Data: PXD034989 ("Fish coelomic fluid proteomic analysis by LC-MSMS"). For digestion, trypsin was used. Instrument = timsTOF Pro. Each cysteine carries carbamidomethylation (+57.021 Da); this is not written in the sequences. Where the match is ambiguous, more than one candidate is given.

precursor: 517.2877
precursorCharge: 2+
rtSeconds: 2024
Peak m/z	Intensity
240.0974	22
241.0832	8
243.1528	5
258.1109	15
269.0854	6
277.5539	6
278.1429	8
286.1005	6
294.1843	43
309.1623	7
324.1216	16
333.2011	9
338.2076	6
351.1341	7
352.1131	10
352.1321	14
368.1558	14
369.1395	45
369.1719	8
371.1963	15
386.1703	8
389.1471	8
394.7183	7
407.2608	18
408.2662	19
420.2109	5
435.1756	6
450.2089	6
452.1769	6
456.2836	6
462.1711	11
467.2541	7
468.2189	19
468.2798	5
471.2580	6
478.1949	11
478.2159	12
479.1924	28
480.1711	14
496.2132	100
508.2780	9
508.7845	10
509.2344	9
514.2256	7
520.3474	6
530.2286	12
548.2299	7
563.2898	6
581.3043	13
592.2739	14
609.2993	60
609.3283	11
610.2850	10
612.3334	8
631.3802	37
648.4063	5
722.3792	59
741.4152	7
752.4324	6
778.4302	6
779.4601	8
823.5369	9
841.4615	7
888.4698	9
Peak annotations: {"y2 +FK": 294.1843, "y3 +L": 407.2608, "y4 +L": 520.3474, "y5 +Q": 648.4063, "b3 +QQE": 386.1703, "b4 +Q": 514.2256, "y5-NH3": 631.3802, "y7-NH3": 888.4698, "b2-NH3": 240.0974, "b3-H2O": 368.1558, "b3-NH3": 369.1395, "b4-H2O": 496.2132, "b5-H2O": 609.2993, "b5-NH3": 610.2850, "b6-H2O": 722.3792, "precursor-H2O(2+)": 508.2780, "precursor-H2O(2+) M+1": 508.7845}
Leading candidate: QQEQLLFK (confidence 0.50); else QQEQILFK (confidence 0.50)
These differ only by I and L, which have the same mass.
Precursor neutral mass: 1032.561 Da